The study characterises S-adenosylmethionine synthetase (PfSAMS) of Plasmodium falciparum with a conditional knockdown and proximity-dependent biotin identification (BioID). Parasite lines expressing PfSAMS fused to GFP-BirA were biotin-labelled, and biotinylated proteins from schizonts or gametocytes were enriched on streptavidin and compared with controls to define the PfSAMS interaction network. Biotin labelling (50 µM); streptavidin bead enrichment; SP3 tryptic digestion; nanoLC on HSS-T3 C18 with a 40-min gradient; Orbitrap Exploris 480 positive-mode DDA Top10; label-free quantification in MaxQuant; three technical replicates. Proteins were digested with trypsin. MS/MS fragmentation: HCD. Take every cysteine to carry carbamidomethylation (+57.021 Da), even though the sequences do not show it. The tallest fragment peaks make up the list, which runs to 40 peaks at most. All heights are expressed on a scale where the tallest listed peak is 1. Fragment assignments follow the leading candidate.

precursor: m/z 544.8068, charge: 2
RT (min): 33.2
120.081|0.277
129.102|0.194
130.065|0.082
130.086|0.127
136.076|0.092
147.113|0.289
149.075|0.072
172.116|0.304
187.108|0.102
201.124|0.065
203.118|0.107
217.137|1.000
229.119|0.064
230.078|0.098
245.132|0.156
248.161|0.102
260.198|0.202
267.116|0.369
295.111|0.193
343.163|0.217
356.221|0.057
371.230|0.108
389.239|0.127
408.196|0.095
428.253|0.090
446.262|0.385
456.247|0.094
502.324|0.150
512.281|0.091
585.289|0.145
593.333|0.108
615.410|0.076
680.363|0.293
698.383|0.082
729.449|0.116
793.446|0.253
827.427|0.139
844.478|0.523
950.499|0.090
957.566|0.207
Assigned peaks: 147.113 is y1, 260.198 is y2, 389.239 is y3, 502.324 is y4, 615.410 is y5, 729.449 is y6, 844.478 is y7, 957.566 is y8, 245.132 is b2, 129.102 is y1-18, 130.086 is y1-17, 371.230 is y3-18, 356.221 is y6-18(2+), 217.137 is a2, 201.124 is int LD-28, 229.119 is int LD, 230.078 is int DN, 343.163 is int LDN, 456.247 is int LDNI
Top candidate: MLDNIIEIK
Probability: 99%
Lower-ranked matches: -
Mods: none; Mass error: +4.0 ppm; Intensity explained: 53%; Bond coverage: 8 of 8; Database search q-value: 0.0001; Precursor neutral mass: 1087.599 Da; Stretches of unproven order: none